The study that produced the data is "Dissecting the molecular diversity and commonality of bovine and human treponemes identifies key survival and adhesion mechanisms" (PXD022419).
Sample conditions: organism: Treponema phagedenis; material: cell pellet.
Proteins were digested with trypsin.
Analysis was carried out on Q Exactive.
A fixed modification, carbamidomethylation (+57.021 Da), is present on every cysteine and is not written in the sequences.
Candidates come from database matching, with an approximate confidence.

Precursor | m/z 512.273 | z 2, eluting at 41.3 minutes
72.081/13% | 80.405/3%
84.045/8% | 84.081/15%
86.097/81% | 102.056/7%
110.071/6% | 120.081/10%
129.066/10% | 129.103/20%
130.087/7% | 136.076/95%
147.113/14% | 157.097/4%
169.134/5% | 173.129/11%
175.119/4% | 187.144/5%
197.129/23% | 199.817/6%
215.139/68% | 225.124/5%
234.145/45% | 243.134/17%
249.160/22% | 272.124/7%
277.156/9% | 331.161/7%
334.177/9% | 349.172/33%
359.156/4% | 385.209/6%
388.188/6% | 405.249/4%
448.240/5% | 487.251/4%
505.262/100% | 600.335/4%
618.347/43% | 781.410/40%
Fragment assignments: y_1 +K (147.113), y_2 +S (234.145), y_3 +D (349.172), y_4 +V (448.240), y_5 +G (505.262), y_6 +L (618.347), y_7 +Y (781.410), b_2 +EI (243.134), y_1-H2O (129.103), y_1-NH3 (130.087), y_3-H2O (331.161), y_5-H2O (487.251), y_6-H2O (600.335), b_2-H2O (225.124), b_3-H2O (388.188), a_1 (102.056), a_2 (215.139), internal GV (157.097), internal IY-CO (249.160), internal GVD (272.124), internal IY (277.156), internal YLG (334.177), internal GVDS (359.156), internal LGVD (385.209), imm(V) (72.081), imm(E-H2O) (84.045), imm(K-NH3) (84.081), imm(L/I) (86.097), imm(Y) (136.076)
Candidates: {"EIYLGVDSK": "99%"}
Chemical formula: C46H74N10O16 | Theoretical neutral mass: 1022.5284 Da | Explained intensity: 89% | Bond coverage: 7 of 8 | Protein match: PQQ-binding-like beta-propeller repeat protein (FUT82_05460, A0A0B7GUK1) | Protein positions: 360-368 | Precursor neutral mass: 1022.531 Da